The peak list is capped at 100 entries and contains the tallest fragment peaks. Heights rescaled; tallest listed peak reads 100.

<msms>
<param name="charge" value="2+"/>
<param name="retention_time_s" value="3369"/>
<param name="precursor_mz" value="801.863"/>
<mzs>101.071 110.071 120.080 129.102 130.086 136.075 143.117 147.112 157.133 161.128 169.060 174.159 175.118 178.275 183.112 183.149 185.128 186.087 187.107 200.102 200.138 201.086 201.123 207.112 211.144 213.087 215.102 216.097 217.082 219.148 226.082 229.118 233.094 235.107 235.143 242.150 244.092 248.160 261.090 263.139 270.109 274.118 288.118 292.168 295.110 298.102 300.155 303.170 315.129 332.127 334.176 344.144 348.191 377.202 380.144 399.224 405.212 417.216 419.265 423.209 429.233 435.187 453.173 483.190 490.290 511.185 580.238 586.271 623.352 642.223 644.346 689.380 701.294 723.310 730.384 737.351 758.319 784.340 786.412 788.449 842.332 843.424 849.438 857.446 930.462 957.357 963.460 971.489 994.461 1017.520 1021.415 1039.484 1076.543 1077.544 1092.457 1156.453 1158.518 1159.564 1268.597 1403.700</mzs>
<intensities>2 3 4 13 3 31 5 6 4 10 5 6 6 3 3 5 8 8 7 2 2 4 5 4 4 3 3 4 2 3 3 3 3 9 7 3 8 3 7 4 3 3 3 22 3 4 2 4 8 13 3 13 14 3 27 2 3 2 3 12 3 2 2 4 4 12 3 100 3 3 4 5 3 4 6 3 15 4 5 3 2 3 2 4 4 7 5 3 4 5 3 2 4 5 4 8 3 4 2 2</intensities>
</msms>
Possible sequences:
1. LAYVAQDFDEEM(ox)R: 90%
Elemental formula: C69H103N17O25S
Explained intensity: 15%
Stretches of unproven order: L1-A2, A5-Q6, F8-D9, E10-M12
Matched peaks: 136.075 -> Y immonium, 348.191 -> b3, 1156.453 -> y9, 185.128 -> b2, 957.357 -> y7, 175.118 -> y1, 120.080 -> F immonium, 1092.457 -> y9-CH4SO, 157.133 -> a2, 1021.415 -> y8-CH4SO, 580.238 -> y4, 101.071 -> Q immonium, 842.332 -> y6

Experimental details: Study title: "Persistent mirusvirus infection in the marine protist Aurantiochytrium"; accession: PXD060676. Sample details: organism: Aurantiochytrium limacinum; strain: ATCC MYA-1381. Protein digestion was performed with trypsin. Mass spectrometer Orbitrap Fusion Lumos, fragmentation HCD.